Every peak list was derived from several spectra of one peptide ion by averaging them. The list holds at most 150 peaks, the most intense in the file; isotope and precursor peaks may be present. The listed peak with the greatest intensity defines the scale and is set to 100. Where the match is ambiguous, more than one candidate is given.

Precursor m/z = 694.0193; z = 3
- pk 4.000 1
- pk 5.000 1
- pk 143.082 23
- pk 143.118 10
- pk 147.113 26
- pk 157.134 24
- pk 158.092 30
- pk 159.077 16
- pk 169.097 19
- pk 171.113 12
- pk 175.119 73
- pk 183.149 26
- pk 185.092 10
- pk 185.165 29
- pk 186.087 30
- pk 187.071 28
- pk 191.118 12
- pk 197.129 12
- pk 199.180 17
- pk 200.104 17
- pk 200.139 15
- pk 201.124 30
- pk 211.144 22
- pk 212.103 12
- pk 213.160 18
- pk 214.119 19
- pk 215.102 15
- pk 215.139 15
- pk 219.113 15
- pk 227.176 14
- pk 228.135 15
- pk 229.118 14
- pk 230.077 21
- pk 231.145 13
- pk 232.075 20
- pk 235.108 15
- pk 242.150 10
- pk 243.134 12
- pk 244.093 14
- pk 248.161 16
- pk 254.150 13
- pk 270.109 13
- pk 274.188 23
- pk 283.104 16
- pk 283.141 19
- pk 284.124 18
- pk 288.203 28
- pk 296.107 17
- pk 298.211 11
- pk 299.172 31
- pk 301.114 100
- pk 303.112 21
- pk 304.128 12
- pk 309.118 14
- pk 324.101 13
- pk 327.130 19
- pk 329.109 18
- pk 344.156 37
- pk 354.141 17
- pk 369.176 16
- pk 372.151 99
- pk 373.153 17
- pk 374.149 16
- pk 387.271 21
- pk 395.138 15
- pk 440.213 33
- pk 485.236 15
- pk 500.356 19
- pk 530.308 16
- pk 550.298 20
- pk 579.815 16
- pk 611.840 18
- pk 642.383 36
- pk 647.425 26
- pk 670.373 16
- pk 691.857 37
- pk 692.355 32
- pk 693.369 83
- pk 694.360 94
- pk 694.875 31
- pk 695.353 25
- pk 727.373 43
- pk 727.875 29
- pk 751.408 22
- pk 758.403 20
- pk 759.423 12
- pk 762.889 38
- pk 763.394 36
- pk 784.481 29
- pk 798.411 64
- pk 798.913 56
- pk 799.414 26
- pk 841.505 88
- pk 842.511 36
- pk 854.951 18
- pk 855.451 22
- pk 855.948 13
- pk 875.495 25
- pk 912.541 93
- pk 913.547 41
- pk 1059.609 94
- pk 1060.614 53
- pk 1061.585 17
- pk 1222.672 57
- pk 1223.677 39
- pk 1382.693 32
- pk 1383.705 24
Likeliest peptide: ADNAIAAAC[Carbamidomethyl]YFAGHFLIVR
Probability correct: 99%
Modified residues: carbamidomethylation on C9
Chemical formula: C95H142N26O25S
Theoretical neutral mass: 2079.0360 Da
Cleavages seen: 17 of 18
What each peak is: internal-AA 143.082, y1-NH3 158.092, a2 159.077, y1 175.119, internal-IV-CO 185.165, internal-NA 186.087, b2 187.071, internal-FA-CO 191.118, internal-LI-CO 199.180, internal-IV 213.160, internal-AAA 214.119, internal-FA 219.113, internal-LI 227.176, internal-DN 230.077, internal-AC[Carbamidomethyl] 232.075, y2 274.188, b3-H2O 283.104, internal-C[Carbamidomethyl]Y-CO 296.107, internal-NAI 299.172, b3 301.114, internal-AAC[Carbamidomethyl] 303.112, internal-C[Carbamidomethyl]Y 324.101, a4 344.156, b4-H2O 354.141, b4 372.151, b4 M+1 373.153, internal-AAAC[Carbamidomethyl] 374.149, y3 387.271, internal-AC[Carbamidomethyl]Y 395.138, b5 485.236, y4 500.356, y9++ 530.308, y10++ 611.840, y5 647.425, y11++ 691.857, y11++ M+1 692.355, y12++ 727.373, y12++ M+1 727.875, y13++ 762.889, y13++ M+1 763.394, y6 784.481, y14++ 798.411, y14++ M+1 798.913, y14++ M+2 799.414, y7 841.505, y7 M+1 842.511, y15++ 854.951, y15++ M+1 855.451, y15++ M+2 855.948, y8 912.541, y8 M+1 913.547, y9 1059.609, y9 M+1 1060.614, y10 1222.672, y10 M+1 1223.677, y11 1382.693, y11 M+1 1383.705

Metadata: Sample origin: Escherichia coli. Fragmentation was done with HCD.